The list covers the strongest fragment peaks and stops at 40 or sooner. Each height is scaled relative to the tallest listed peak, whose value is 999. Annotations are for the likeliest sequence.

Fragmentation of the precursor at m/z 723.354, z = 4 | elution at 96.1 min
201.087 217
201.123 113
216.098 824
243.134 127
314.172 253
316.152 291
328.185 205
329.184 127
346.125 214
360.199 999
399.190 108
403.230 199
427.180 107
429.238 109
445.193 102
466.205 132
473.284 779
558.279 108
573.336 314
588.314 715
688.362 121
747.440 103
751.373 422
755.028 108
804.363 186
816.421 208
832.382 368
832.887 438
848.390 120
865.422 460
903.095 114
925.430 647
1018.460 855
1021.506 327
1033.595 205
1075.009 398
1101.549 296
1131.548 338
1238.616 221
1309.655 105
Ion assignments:
| m/z | ion |
|---|---|
| 403.230 | y3 +VER |
| 573.336 | y5 +AV |
| 688.362 | y6 +D |
| 816.421 | y7 +Q |
| 1101.549 | y10 +GEV |
| 1238.616 | y11 +H |
| 1309.655 | y12 +A |
| 832.382 | y15^2 +GHC(cam) |
| 925.430 | y16^2 +W |
| 1018.460 | y17^2 +W |
| 1075.009 | y18^2 +I |
| 1131.548 | y19^2 +L |
| 314.172 | b3 +LAE |
| 316.152 | internal-TDV |
| 328.185 | internal-DVL |
| 346.125 | internal-ETD |
| 429.238 | internal-TDVL |
| 445.193 | internal-ETDV |
| 832.887 | y15^2+i |
Likeliest peptide: LAETDVLIWWGHC(cam)AHGEVQDAVVER, probability 0.98
Mods: carbamidomethylation on C13; Chemical formula: C128H192N36O39S; Calculated mass: 2889.3868 Da; Explained intensity: 47%; Cleavages seen: 13 of 24; Protein match: ThuA-like domain-containing protein (Pden_4438, A1BAF8); Protein positions: 61-85; Observed mass: 2889.387 Da; Residues the ladder does not order: L1-E3, T4-V6, G11-C13, G16-V18, A21-V22, V23-R25

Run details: The material is from Paracoccus denitrificans PD1222. The proteins underwent trypsin digestion. Instrument for these spectra: Q Exactive.